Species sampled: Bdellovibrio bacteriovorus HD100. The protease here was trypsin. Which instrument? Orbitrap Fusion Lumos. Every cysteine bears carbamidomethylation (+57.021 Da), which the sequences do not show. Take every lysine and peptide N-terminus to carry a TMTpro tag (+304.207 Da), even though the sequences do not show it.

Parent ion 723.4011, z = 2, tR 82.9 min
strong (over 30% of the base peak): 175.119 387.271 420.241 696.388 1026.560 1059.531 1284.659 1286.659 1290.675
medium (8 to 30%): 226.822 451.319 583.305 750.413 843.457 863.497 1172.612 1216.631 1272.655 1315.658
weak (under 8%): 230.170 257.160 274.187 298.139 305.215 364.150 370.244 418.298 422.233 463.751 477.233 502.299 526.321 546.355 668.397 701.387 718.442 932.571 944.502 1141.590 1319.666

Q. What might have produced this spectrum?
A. DYIFTDLVR (99%)

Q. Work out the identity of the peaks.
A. 387.27 = y3 | 1026.56 = y8 | 1059.53 = b6 | 696.39 = b3 | 175.12 = y1 | 420.24 = b1 | 583.31 = b2 | 843.46 = b4 | 750.41 = y6 | 863.50 = y7 | 1172.61 = b7 | 502.30 = y4 | 305.22 = intact tag | 364.15 = int(FTD) | 274.19 = y2 | 944.50 = b5 | 257.16 = y2-NH3 | 370.24 = y3-NH3 | 668.40 = a3 | 477.23 = int(IFTD)

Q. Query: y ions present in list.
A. y1, y2, y3, y4, y6, y7 and y8.

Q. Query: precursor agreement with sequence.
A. The calculated m/z is 723.4016, so the error is -0.7 ppm.

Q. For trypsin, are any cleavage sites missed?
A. No, none.